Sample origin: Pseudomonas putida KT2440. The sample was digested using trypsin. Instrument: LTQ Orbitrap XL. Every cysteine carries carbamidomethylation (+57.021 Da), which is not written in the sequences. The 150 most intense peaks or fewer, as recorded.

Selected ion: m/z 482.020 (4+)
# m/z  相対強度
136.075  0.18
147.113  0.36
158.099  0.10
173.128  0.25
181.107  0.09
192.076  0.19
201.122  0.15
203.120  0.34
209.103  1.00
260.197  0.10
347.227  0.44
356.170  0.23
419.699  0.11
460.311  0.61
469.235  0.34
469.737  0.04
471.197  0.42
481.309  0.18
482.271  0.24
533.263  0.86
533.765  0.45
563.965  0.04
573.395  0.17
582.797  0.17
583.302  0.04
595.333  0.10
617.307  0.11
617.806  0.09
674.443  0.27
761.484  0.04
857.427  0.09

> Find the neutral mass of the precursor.
(m/z − 1.00728) × 4 = 1924.051 Da.

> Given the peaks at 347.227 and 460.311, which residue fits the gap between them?
Here the gap is 113.084, a match for leucine or isoleucine (L/I) with its residue mass of 113.084.

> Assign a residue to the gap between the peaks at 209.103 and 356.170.
Delta = 147.067; match: phenylalanine (F) (residue mass 147.068).

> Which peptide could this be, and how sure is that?
AHFDPNRVQVSTLLSIK
Probability: 0.99

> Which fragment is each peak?
147.113: y1, 173.128: internal LS-28, 181.107: a2, 201.122: internal LS, 209.103: b2, 260.197: y2, 347.227: y3, 356.170: b3, 419.699: b7^2+, 460.311: y4, 469.235: b8^2+, 469.737: b8^2+ isotope, 471.197: b4, 533.263: b9^2+, 533.765: b9^2+ isotope, 573.395: y5, 582.797: b10^2+, 583.302: b10^2+ isotope, 595.333: internal PNRVQ, 617.307: b11-18^2+, 617.806: b11-18^2+ isotope, 674.443: y6

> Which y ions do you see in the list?
y1, y2, y3, y4, y5 and y6.

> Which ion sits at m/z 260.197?
m/z 260.197, ion y2, the last 2 residues (IK), charge 1+.

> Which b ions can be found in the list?
b2, b3, b4, b7, b8, b9 and b10.

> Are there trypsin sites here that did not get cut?
1 left uncut: after R7.